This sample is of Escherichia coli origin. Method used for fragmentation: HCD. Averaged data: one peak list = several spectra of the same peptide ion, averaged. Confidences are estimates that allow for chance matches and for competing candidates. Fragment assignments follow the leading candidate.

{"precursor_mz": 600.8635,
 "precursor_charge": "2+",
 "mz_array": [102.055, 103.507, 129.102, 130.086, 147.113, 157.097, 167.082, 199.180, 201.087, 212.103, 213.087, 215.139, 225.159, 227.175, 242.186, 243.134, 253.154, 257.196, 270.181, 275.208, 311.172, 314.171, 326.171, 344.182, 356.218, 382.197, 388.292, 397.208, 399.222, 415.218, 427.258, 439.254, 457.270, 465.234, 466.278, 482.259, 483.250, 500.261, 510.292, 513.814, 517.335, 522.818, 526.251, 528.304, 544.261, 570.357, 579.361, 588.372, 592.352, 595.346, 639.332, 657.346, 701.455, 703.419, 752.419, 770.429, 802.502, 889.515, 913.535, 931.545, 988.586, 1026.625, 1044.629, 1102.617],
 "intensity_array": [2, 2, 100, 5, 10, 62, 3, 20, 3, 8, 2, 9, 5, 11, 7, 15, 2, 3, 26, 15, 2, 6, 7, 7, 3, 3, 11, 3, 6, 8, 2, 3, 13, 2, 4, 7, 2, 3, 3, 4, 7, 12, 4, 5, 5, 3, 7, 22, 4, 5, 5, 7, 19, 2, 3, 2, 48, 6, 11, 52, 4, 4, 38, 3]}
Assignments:
* 129.102 = a1+
* 157.097 = b1+
* 931.545 = y8+
* 802.502 = y7+
* 1044.629 = y9+
* 270.181 = b2+
* 588.372 = y5+
* 701.455 = y6+
* 275.208 = y2+
* 243.134 = int(LE)
* 457.270 = y8-H2O++
* 522.818 = y9++
* 913.535 = y8-H2O+
* 388.292 = y3+
* 147.113 = y1+
* 215.139 = int(TL)
* 415.218 = int(ETLA)
* 517.335 = y4+
* 242.186 = a2+
* 482.259 = b4-H2O+
* 344.182 = int(LET)
* 326.171 = int(LET-H2O)
* 314.171 = int(LAE)
* 399.222 = b3+
* 130.086 = y1-NH3+
* 595.346 = b5-H2O+
* 513.814 = y9-H2O++
* 1026.625 = y9-H2O+
* 592.352 = parent-NH3++
* 466.278 = y8++
* 570.357 = y5-H2O+
* 257.196 = y2-H2O+
* 201.087 = int(AE)
* 102.055 = imm(E)
* 427.258 = int(LAEI)
Best match: (carb)-ILETLAEIKK - confident, 99%
Explained intensity: 81%; Organism: Escherichia coli